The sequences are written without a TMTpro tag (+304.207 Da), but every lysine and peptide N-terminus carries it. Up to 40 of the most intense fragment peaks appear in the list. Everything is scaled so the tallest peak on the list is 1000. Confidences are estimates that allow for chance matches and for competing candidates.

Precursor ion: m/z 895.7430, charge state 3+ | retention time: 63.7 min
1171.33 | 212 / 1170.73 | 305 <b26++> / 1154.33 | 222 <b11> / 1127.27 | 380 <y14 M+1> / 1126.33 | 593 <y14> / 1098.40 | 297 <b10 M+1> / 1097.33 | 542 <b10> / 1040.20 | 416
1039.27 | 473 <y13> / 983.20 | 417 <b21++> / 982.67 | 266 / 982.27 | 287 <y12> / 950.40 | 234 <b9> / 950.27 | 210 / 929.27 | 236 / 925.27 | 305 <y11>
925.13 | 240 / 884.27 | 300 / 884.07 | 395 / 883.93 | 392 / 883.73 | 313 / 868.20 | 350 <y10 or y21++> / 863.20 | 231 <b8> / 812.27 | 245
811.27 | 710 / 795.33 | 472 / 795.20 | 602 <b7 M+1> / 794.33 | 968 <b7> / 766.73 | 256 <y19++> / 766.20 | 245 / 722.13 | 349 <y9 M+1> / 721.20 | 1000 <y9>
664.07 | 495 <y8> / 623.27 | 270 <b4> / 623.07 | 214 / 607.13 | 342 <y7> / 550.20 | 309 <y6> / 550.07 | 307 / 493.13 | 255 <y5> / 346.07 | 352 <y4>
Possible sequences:
1. GGGFGGGS[Dehydrated]SFGGGSGFSGGGFGGGGFGGGR 0.45
2. GGGFGGGSS[Dehydrated]FGGGSGFSGGGFGGGGFGGGR 0.35
3. GGGFGGGSSFGGGS[Dehydrated]GFSGGGFGGGGFGGGR 0.05
4. another sequence or form 0.15
The site of the modification is ambiguous.
Observed mass: 2684.207 Da

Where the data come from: Sample origin: Homo sapiens. Conditions of this sample: material: pluripotent stem cell chromatin; extract: anti-PCGF3+5 chromatin immunoprecipitation (RIME). Protease used: trypsin. Instrument = Orbitrap Fusion Lumos; fragmentation = CID. The fragment scans are low resolution (about ±0.5 m/z).